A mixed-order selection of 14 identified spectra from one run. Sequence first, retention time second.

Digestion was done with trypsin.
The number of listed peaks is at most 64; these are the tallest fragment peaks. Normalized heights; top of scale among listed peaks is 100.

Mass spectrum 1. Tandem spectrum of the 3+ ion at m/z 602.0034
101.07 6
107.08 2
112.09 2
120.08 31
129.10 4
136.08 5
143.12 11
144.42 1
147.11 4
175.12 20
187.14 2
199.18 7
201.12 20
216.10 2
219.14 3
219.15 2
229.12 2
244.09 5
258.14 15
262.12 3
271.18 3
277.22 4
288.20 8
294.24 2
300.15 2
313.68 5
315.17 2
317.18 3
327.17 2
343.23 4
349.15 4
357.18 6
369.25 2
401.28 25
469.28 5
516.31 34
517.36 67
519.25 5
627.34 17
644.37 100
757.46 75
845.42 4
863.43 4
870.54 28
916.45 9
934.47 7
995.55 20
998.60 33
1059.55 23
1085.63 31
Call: SLGISNFSGALIQDLLR
Estimated probability: 0.99
Runners-up: none in contention
Fragment assignments:
175.12,y1+
288.20,y2+
401.28,y3+
516.31,y4+
644.37,y5+
757.46,y6+
870.54,y7+
998.60,y9+
1085.63,y10+
201.12,b2+
258.14,b3+
863.43,b9+
934.47,b10+
271.18,y2-NH3+
627.34,y5-NH3+
313.68,y5-H2O++
845.42,b9-H2O+
916.45,b10-H2O+
216.10,int. SGA
229.12,int. DL
244.09,int. QD
262.12,int. NF
315.17,int. ISN
349.15,int. SNF
357.18,int. IQD
101.07,imm(Q)
112.09,imm(R-NH3)
120.08,imm(F)
tR = 85.3 min

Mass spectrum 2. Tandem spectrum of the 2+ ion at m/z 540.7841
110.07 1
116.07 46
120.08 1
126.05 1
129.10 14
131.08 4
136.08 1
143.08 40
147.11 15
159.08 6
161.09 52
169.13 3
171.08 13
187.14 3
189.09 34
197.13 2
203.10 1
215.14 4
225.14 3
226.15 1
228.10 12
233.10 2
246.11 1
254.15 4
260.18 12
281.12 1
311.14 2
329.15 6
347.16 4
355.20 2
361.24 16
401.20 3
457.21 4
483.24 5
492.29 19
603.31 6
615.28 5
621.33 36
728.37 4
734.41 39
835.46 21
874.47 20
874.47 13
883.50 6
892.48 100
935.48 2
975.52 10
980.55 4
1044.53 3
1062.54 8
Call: STGTLEMTLK
Estimated probability: 0.99
Runners-up: none in contention
Fragment assignments:
147.11,y1+
361.24,y3+
492.29,y4+
621.33,y5+
734.41,y6+
835.46,y7+
892.48,y8+
189.09,b2+
246.11,b3+
347.16,b4+
129.10,y1-H2O+
603.31,y5-H2O+
874.47,y8-H2O+
975.52,y9-H2O+
171.08,b2-H2O+
228.10,b3-H2O+
329.15,b4-H2O+
161.09,a2+
131.08,int. TG-CO
159.08,int. TG
187.14,int. TL-CO
197.13,int. TL-H2O
215.14,int. TL
233.10,int. MT
401.20,int. GTLE
tR = 24.1 min

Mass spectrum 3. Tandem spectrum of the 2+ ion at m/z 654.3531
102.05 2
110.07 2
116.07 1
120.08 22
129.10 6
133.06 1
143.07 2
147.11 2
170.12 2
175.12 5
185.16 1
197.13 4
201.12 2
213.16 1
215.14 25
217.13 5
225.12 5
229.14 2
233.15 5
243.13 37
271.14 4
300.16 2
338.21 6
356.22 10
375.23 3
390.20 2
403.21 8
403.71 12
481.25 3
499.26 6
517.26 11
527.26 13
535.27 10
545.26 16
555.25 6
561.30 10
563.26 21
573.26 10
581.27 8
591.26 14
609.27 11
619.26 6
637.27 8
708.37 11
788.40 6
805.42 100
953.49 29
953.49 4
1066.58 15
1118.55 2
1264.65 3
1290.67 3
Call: ELLFPFGEISR
Estimated probability: 0.99
Runners-up: none in contention
Fragment assignments:
175.12,y1+
375.23,y3+
561.30,y5+
708.37,y6+
805.42,y7+
403.21,y7++
243.13,b2+
356.22,b3+
225.12,b2-H2O+
338.21,b3-H2O+
102.05,a1+
215.14,a2+
201.12,int. IS
300.16,int. GEI
120.08,imm(F)
tR = 68.1 min

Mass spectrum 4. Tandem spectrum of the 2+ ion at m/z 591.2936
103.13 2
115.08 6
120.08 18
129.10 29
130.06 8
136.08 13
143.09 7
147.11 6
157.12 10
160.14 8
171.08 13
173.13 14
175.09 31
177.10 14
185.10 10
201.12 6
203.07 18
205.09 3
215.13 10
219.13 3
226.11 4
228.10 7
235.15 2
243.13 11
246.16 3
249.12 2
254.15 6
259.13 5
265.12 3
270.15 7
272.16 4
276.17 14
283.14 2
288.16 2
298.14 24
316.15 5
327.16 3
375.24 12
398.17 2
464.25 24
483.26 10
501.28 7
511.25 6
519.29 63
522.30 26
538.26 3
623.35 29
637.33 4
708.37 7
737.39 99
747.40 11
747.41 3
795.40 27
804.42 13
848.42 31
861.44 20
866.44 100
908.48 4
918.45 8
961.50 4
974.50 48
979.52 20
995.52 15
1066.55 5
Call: DSLENTFVTR
Estimated probability: 0.99
Runners-up: none in contention
Fragment assignments:
276.17,y2+
375.24,y3+
522.30,y4+
623.35,y5+
737.39,y6+
866.44,y7+
979.52,y8+
1066.55,y9+
203.07,b2+
316.15,b3+
848.42,y7-H2O+
961.50,y8-H2O+
298.14,b3-H2O+
288.16,a3+
201.12,int. SL
243.13,int. LE
249.12,int. TF
120.08,imm(F)
tR = 28.4 min

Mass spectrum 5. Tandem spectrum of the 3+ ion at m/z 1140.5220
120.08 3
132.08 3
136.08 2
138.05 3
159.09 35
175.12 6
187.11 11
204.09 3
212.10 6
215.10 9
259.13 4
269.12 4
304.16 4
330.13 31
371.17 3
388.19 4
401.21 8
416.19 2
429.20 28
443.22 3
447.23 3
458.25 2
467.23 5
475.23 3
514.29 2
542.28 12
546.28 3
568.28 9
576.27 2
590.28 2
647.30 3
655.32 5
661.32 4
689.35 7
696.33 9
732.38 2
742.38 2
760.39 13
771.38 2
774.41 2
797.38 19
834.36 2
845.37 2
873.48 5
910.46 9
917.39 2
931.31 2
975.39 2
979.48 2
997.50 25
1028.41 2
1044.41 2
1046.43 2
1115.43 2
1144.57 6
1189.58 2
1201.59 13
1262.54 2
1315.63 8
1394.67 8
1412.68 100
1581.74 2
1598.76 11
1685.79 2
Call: DVDVIFALDNSADTEESWPNGFSLTQTYER
Estimated probability: 0.99
Runners-up: none in contention
Fragment assignments:
175.12,y1+
304.16,y2+
467.23,y3+
568.28,y4+
696.33,y5+
797.38,y6+
910.46,y7+
997.50,y8+
1144.57,y9+
1201.59,y10+
1315.63,y11+
1412.68,y12+
1598.76,y13+
1685.79,y14+
215.10,b2+
330.13,b3+
429.20,b4+
542.28,b5+
689.35,b6+
760.39,b7+
873.48,b8+
1189.58,b11+
447.23,y7-NH3++
979.48,y8-H2O+
1394.67,y12-H2O+
1581.74,y13-NH3+
742.38,b7-H2O+
187.11,a2+
401.21,a4+
514.29,a5+
212.10,int. PN
269.12,int. PNG
371.17,int. SWP
416.19,int. PNGF
120.08,imm(F)
136.08,imm(Y)
159.09,imm(W)
tR = 84.3 min

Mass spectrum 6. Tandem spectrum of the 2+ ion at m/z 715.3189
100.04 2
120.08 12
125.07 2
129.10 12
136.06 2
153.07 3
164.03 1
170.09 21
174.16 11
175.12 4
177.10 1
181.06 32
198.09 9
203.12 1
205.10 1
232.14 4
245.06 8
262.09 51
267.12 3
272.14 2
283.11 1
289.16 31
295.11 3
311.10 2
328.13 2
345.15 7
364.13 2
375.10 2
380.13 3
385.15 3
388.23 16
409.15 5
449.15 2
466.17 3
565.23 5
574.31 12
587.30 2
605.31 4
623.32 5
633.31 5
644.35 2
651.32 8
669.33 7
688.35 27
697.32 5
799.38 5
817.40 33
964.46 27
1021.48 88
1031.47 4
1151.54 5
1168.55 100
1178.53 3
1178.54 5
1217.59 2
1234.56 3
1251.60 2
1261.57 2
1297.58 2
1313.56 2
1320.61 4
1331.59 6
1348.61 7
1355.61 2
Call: NM(ox)FGFENWVGGR
Estimated probability: 0.99
Runners-up: none in contention
Fragment assignments:
175.12,y1+
232.14,y2+
289.16,y3+
388.23,y4+
574.31,y5+
688.35,y6+
817.40,y7+
964.46,y8+
1021.48,y9+
1168.55,y10+
262.09,b2+
409.15,b3+
466.17,b4+
272.14,y3-NH3+
799.38,y7-H2O+
1297.58,y11-H2O+
198.09,b2-CH4SO+
245.06,b2-NH3+
345.15,b3-CH4SO+
449.15,b4-NH3+
177.10,int. FG-CO
205.10,int. FG
267.12,int. M(ox)F-CO
295.11,int. M(ox)F
120.08,imm(F)
tR = 48.6 min

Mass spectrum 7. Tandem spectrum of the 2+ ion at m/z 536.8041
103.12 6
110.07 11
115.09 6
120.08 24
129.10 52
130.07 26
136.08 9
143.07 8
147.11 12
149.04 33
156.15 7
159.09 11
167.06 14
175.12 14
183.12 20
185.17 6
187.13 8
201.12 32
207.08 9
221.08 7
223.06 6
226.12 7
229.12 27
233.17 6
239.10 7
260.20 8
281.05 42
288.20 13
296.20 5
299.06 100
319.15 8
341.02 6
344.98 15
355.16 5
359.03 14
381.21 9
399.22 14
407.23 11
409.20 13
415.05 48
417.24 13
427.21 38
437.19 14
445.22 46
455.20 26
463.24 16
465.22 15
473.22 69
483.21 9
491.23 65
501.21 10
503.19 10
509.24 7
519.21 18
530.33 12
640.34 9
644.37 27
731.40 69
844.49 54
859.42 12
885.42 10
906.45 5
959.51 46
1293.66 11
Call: LDLSNIELR
Estimated probability: 0.99
Runners-up: none in contention
Fragment assignments:
175.12,y1+
288.20,y2+
417.24,y3+
530.33,y4+
644.37,y5+
731.40,y6+
844.49,y7+
959.51,y8+
229.12,b2+
201.12,a2+
tR = 44.3 min

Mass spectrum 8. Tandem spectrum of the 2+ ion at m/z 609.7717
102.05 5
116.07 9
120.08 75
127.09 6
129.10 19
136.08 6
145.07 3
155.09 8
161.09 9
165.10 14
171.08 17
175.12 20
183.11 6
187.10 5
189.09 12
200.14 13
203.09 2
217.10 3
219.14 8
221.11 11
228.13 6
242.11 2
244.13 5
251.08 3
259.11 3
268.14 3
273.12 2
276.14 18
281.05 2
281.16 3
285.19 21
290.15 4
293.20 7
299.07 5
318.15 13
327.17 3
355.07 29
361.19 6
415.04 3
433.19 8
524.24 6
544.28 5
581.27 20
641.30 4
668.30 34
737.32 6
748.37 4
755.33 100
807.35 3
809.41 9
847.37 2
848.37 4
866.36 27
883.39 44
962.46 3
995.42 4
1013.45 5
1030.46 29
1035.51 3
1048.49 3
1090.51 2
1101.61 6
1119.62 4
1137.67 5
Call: STFQSSGYADR
Estimated probability: 0.99
Runners-up: none in contention
Fragment assignments:
175.12,y1+
290.15,y2+
361.19,y3+
524.24,y4+
581.27,y5+
668.30,y6+
755.33,y7+
883.39,y8+
1030.46,y9+
189.09,b2+
273.12,y2-NH3+
737.32,y7-H2O+
866.36,y8-NH3+
433.19,y8-H2O++
318.15,b3-H2O+
161.09,a2+
276.14,int. FQ
120.08,imm(F)
136.08,imm(Y)
tR = 6.7 min

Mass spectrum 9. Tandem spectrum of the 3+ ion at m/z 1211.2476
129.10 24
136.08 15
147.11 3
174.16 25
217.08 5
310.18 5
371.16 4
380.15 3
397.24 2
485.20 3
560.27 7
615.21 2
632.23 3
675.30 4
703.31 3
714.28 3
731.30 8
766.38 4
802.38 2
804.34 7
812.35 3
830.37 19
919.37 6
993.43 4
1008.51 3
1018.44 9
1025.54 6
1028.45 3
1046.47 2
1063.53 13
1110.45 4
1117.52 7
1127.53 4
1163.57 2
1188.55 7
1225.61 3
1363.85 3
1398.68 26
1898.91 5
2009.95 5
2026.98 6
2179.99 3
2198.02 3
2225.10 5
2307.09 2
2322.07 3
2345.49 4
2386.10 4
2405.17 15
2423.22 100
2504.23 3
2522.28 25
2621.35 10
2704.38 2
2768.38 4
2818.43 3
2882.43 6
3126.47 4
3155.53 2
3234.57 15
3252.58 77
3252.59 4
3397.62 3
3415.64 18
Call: TDYPGSENM(ox)VVPTVVQGNSNKPIAVVDEDSYYK
Estimated probability: 0.99
Runners-up: none in contention
Fragment assignments:
147.11,y1+
310.18,y2+
560.27,y4+
675.30,y5+
804.34,y6+
919.37,y7+
1018.44,y8+
1117.52,y9+
1188.55,y10+
1398.68,y12+
1898.91,y17+
2026.98,y18+
1063.53,y19++
2225.10,y20+
2423.22,y22+
2522.28,y23+
2621.35,y24+
2768.38,y25+
2882.43,y26+
3155.53,y29+
3252.58,y30+
3415.64,y31+
217.08,b2+
380.15,b3+
1110.45,b10+
129.10,y1-H2O+
2009.95,y18-NH3+
2704.38,y25-CH4SO+
2818.43,y26-CH4SO+
3234.57,y30-H2O+
3397.62,y31-H2O+
371.16,int. PGSE
397.24,int. VVPT
485.20,int. PGSEN
632.23,int. PGSENM(ox)
136.08,imm(Y)
tR = 40.4 min

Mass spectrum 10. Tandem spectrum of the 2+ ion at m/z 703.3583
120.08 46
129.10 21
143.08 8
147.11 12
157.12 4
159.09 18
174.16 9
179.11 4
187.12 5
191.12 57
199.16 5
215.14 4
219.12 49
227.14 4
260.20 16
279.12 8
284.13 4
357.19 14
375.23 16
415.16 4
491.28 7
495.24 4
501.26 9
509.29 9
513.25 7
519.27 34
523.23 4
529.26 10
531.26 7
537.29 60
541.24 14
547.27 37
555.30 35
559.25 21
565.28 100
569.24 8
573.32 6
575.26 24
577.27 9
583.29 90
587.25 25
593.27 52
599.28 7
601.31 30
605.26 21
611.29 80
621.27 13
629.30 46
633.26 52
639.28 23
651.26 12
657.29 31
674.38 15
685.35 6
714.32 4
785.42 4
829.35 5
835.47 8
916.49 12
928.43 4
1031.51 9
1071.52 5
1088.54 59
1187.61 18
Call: AFVGDNQWIDLK
Estimated probability: 0.99
Runners-up: none in contention
Fragment assignments:
147.11,y1+
260.20,y2+
375.23,y3+
916.49,y7+
1088.54,y9+
1187.61,y10+
219.12,b2+
129.10,y1-H2O+
785.42,y6-NH3+
1071.52,y9-NH3+
357.19,b4-H2O+
587.25,b6-NH3+
714.32,b7-H2O+
191.12,a2+
415.16,int. GDNQ
120.08,imm(F)
159.09,imm(W)
tR = 48.3 min

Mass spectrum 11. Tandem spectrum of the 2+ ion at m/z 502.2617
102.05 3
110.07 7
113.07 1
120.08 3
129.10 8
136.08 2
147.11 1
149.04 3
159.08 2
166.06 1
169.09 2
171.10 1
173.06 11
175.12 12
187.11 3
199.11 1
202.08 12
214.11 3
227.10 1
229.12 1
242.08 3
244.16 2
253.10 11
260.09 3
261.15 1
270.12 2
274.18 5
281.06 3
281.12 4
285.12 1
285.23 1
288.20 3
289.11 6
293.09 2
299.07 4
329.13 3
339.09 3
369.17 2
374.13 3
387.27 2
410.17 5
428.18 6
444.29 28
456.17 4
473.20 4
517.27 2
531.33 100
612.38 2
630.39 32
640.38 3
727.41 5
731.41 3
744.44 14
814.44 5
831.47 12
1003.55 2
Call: GDSNVSGIVR
Estimated probability: 0.99
Runners-up: none in contention
Fragment assignments:
175.12,y1+
387.27,y3+
444.29,y4+
531.33,y5+
630.39,y6+
744.44,y7+
831.47,y8+
374.13,b4+
473.20,b5+
612.38,y6-H2O+
727.41,y7-NH3+
814.44,y8-NH3+
242.08,b3-H2O+
456.17,b5-NH3+
202.08,int. SN
tR = 7.5 min

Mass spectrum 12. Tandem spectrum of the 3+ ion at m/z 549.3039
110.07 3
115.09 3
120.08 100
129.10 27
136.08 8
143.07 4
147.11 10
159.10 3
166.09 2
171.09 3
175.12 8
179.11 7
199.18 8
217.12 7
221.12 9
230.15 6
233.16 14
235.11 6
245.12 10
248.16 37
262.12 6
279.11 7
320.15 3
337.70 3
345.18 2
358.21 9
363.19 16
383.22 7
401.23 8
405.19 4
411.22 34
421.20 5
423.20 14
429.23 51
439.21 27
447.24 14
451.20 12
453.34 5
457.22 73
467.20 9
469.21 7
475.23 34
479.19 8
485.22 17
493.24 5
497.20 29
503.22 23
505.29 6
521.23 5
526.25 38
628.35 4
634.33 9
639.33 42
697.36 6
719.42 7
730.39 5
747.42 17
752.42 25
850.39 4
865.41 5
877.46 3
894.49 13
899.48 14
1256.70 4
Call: FNKPFLFLIYDTK
Estimated probability: 0.99
Runners-up: none in contention
Fragment assignments:
147.11,y1+
248.16,y2+
363.19,y3+
526.25,y4+
639.33,y5+
752.42,y6+
899.48,y7+
1256.70,y10+
262.12,b2+
634.33,b5+
747.42,b6+
894.49,b7+
129.10,y1-H2O+
230.15,y2-H2O+
345.18,y3-H2O+
730.39,b6-NH3+
877.46,b7-NH3+
719.42,a6+
358.21,int. PFL
120.08,imm(F)
136.08,imm(Y)
tR = 59.3 min

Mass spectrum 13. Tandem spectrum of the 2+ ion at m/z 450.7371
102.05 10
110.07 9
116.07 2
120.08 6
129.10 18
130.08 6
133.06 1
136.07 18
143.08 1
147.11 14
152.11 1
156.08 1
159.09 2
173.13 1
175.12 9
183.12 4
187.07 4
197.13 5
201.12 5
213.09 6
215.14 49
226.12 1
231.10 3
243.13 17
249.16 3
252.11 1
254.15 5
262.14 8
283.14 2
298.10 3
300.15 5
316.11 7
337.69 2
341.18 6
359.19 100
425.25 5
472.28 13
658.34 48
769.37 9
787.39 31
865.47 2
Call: LEGEIPDK
Estimated probability: 0.99
Runners-up: none in contention
Fragment assignments:
147.11,y1+
262.14,y2+
359.19,y3+
472.28,y4+
658.34,y6+
787.39,y7+
243.13,b2+
300.15,b3+
129.10,y1-H2O+
341.18,y3-H2O+
769.37,y7-H2O+
215.14,a2+
187.07,int. EG
213.09,int. PD
298.10,int. EGE-H2O
316.11,int. EGE
102.05,imm(E)
tR = 7.1 min

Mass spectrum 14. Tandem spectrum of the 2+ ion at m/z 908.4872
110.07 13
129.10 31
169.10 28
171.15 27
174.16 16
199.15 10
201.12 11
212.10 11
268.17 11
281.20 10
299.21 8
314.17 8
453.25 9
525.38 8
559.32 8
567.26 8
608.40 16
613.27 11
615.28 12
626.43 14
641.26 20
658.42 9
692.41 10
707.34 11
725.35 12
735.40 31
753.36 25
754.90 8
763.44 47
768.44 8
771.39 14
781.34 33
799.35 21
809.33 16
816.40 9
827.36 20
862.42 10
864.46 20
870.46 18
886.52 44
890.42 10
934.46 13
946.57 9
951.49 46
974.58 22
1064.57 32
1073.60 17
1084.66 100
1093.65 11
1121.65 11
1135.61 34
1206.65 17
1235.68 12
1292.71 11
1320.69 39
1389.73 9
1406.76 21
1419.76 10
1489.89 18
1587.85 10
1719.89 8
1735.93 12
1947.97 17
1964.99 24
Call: DIPAVNAAISGDQILYR
Estimated probability: 0.99
Runners-up: none in contention
Fragment assignments:
692.41,y5+
864.46,y7+
951.49,y8+
1064.57,y9+
1135.61,y10+
1206.65,y11+
1320.69,y12+
1419.76,y13+
1587.85,y15+
934.46,y8-NH3+
201.12,a2+
268.17,int. PAV
453.25,int. PAVNA
tR = 54.2 min